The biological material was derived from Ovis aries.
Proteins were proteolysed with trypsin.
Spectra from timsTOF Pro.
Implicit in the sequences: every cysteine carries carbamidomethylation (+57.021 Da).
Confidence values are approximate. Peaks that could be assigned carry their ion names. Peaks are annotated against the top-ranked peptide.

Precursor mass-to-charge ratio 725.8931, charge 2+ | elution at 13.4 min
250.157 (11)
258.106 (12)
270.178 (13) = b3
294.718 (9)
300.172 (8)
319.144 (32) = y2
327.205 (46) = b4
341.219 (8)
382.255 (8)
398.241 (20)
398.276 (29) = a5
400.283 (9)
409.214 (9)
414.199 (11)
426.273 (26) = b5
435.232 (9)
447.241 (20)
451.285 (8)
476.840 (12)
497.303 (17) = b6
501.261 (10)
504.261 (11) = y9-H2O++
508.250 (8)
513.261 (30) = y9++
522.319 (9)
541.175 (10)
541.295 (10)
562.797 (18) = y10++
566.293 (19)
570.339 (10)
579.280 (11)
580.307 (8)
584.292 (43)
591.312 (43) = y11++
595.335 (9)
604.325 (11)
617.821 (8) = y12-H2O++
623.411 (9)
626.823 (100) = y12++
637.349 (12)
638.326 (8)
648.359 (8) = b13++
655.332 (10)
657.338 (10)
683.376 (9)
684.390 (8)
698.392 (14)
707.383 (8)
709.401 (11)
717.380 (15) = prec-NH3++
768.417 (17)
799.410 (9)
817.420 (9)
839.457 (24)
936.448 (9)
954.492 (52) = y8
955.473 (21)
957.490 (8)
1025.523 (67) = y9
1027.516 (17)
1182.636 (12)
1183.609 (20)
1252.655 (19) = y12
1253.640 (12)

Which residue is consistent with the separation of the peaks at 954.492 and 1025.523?
Gap 71.031: alanine (A), residue mass 71.037.

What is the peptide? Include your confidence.
VVAGVASALAHRYH
Conf.: 90%

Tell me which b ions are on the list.
b3, b4, b5, b6 and b13.

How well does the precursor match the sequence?
Against the calculated m/z of 725.8993, the error is -8.6 ppm.

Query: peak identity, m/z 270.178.
m/z 270.178, ion b3, the first 3 residues (VVA), charge 1+.